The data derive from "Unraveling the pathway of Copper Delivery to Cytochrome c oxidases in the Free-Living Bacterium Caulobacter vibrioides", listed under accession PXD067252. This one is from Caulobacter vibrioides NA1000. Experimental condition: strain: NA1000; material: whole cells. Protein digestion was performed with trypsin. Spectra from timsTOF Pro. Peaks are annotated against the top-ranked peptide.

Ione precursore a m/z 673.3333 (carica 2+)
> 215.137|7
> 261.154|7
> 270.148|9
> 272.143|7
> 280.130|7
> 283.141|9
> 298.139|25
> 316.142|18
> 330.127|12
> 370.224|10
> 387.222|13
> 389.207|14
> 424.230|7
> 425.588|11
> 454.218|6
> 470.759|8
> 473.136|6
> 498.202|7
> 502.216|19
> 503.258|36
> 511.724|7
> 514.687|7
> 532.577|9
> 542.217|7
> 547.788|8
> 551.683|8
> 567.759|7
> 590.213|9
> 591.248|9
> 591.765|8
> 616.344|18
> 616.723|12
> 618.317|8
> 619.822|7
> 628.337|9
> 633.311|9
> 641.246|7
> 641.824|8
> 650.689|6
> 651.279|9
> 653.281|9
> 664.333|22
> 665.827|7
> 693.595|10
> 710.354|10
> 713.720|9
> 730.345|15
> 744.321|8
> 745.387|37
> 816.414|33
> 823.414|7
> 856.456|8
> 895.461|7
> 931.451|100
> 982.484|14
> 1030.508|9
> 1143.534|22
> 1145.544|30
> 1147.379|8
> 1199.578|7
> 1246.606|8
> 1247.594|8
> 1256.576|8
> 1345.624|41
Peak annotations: y2 +NK = 261.15, y4 +AG = 389.21, y5 +N = 503.26, y6 +L = 616.34, y7 +E = 745.39, y8 +A = 816.41, y9 +D = 931.45, y10 +V = 1030.51, y11 +D = 1145.54, y12 +T = 1246.61, b12 = 1199.58, b3-H2O = 298.14, precursor-H2O++ = 664.33
Top hit: VTDVDAELNAGNK (secure, 99%)
PTMs: none; Formula: C55H92N16O23; Monoisotopic mass: 1344.6521 Da; Precursor mass error: -0.1 ppm; Backbone bonds with an ion: 11 of 12; Source protein: TonB-dependent receptor (CCNA_00185, A0A0H3C662); Residues: 334-346; Neutral mass: 1344.652 Da; Order not fixed by the main ion series: A10-G11